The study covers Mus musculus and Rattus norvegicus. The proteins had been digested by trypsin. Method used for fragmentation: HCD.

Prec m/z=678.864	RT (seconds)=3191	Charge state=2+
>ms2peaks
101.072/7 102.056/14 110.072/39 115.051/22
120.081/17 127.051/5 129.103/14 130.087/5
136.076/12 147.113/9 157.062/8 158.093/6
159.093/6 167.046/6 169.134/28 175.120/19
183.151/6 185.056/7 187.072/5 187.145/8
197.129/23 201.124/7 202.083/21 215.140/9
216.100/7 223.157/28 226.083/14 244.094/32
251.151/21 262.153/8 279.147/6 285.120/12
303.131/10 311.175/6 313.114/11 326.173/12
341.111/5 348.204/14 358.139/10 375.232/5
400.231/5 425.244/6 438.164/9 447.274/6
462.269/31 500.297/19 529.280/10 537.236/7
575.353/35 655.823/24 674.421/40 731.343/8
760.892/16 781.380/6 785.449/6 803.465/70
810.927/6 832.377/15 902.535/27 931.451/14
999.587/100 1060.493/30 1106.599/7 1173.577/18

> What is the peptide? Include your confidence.
GGENPVEVISLSR
Match probability: 99%

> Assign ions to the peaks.
102.056 = E immonium, 115.051 = b2, 158.093 = y1-NH3, 169.134 = int. PV-CO, 175.120 = y1, 187.072 = int. GE, 197.129 = int. PV, 201.124 = int. IS, 216.100 = a3, 226.083 = b3-H2O, 244.094 = b3, 262.153 = y2, 311.175 = int. NPV, 326.173 = int. PVE, 341.111 = b4-NH3, 358.139 = b4, 425.244 = int. PVEV, 438.164 = b5-NH3, 462.269 = y4, 500.297 = y9 2+, 537.236 = b6-NH3, 575.353 = y5, 674.421 = y6, 785.449 = y7-H2O, 803.465 = y7, 902.535 = y8, 999.587 = y9

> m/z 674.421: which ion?
m/z 674.421 represents y6, namely the last 6 residues (VISLSR), charge 1+.

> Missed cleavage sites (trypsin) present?
It has none.

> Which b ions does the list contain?
b2, b3 and b4.

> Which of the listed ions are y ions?
y1, y2, y4, y5, y6, y7, y8 and y9.